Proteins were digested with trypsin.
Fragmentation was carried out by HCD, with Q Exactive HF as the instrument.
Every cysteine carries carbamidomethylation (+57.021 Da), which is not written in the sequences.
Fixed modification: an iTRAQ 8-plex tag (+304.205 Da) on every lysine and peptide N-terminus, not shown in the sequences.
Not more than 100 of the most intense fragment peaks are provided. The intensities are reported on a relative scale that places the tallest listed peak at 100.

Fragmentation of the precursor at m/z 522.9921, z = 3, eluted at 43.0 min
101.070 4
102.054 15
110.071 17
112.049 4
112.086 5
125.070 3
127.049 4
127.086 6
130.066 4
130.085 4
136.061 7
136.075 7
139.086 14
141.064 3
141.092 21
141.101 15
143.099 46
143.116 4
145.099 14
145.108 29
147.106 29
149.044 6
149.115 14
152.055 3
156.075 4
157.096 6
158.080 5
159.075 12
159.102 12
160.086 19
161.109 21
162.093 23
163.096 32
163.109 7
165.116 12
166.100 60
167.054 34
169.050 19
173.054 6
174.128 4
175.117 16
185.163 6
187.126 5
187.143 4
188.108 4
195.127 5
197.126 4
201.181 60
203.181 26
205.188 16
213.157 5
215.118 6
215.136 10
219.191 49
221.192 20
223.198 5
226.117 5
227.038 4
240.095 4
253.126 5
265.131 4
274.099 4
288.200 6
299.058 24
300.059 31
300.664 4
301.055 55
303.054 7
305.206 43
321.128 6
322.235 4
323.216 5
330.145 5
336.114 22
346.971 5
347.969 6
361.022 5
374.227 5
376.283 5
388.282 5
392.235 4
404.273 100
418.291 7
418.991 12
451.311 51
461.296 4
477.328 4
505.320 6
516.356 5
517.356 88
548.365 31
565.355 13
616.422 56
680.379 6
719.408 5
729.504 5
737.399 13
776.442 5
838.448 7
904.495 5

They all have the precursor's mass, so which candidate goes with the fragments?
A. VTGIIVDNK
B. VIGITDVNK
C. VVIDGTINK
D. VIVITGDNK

Option D. Matches (b and y ions) = 5 for A, 4 for B, 4 for C and 9 for D.

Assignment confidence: confident
Peak identities: b1 404.273, b2 517.356, b3 616.422, y1 451.311, intact tag 305.206, y2 565.355, y4 737.399, y5 838.448, y3 680.379, a1 376.283, b4 729.504, internal TGD 274.099